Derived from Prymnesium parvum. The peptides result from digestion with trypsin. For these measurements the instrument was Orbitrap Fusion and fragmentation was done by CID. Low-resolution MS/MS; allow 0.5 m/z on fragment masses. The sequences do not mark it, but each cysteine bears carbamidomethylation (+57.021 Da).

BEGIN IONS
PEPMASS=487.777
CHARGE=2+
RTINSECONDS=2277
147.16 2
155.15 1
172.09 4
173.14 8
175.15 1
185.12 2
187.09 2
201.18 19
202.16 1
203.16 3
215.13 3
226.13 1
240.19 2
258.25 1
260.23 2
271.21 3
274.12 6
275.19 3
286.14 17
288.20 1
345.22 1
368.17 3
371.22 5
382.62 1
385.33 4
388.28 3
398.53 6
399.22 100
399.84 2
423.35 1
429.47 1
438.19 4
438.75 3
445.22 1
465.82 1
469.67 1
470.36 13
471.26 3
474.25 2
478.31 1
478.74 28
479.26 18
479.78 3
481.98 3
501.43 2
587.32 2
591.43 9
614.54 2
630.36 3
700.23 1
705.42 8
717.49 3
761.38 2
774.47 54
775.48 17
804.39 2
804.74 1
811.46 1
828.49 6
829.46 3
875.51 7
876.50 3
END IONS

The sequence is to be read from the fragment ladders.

The precursor sits at m/z 487.777 with charge 2+, so the neutral mass is 973.539 Da.

The y-ion series, read from the C-terminus, with a start of 19.018 (water plus a proton):
y2 275.19: +256.17 = maybe K/Q + K/Q
y3 388.28: +113.09 = L/I
y4 501.43: +113.15 = L/I
y5 630.36: +128.93 = E
y6 717.49: +87.13 = S
y7 774.47: +56.98 = G
y8 875.51: +101.04 = T
Subtract the last y ion from the whole peptide (MH+): 99.04 = V

b series read N-terminus first; origin at a proton (1.007):
b2 201.18: +200.17 = a gap consistent with A + E, or L/I + S, or T + V
b? 587.32: +386.14 = a gap that this step does not resolve
b? 828.49: +241.17 = a gap consistent with K/Q + L/I
Final b -> MH+ less water: 128.05 = K/Q

Given the precursor mass, the b ion at 828.49 and the y ion at 275.19 break bonds that are 128.13 apart: K/Q

Result: VTGSELIQK, 973.544 Da (calculated). The mass differences alone cannot distinguish L from I or K from Q.

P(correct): 99%
Fragment matches: {"y2": 275.19, "y3": 388.28, "y4": 501.43, "y5": 630.36, "y6": 717.49, "y7": 774.47, "y8": 875.51, "b2": 201.18, "b6": 587.32, "b8": 828.49, "y3-NH3": 371.22, "a2": 173.14, "prec-H2O 2+": 478.74, "y7 iso1": 775.48, "b8 iso1": 829.46, "y8 iso1": 876.50}